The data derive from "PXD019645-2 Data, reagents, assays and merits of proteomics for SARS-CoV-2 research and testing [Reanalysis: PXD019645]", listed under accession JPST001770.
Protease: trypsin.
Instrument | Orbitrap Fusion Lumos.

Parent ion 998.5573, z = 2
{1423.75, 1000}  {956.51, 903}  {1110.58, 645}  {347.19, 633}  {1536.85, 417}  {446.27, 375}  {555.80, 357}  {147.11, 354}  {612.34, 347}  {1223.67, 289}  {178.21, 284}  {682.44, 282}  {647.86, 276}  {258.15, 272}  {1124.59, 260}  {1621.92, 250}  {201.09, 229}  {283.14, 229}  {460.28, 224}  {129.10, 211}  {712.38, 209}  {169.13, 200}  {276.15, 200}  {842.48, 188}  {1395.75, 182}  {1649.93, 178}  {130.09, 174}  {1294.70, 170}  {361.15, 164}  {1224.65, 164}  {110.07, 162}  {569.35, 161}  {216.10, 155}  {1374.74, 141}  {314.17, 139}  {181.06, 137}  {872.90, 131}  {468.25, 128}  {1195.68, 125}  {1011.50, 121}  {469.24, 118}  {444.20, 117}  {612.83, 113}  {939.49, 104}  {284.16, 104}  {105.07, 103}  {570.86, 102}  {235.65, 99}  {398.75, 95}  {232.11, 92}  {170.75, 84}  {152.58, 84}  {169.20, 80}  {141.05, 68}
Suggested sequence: RWLLLC(cam)NPGLAELIAEK [secure, 99%]
Mods: carbamidomethylation on C6
Molecular formula: C91H150N24O24S
Theoretical neutral mass: 1995.0976 Da
Mass error: +1.2 ppm
Intensity explained: 70%
Cleavages seen: 12 of 16
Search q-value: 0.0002
Observed mass: 1995.100 Da
Peak labels:
- y_1-H2O, 129.10
- y_1-NH3, 130.09
- y_1, 147.11
- AE internal, 201.09
- y_2-H2O, 258.15
- y_2, 276.15
- LAE internal, 314.17
- y_3, 347.19
- y_4, 460.28
- PGLAE internal, 468.25
- b_9++, 555.80
- b_4, 569.35
- b_10++, 612.34
- b_11++, 647.86
- b_5, 682.44
- b_12++, 712.38
- b_6, 842.48
- b_7-NH3, 939.49
- b_7, 956.51
- b_9, 1110.58
- a_10, 1195.68
- b_10, 1223.67
- b_11, 1294.70
- a_12, 1395.75
- b_12, 1423.75
- b_13, 1536.85
- a_14, 1621.92
- b_14, 1649.93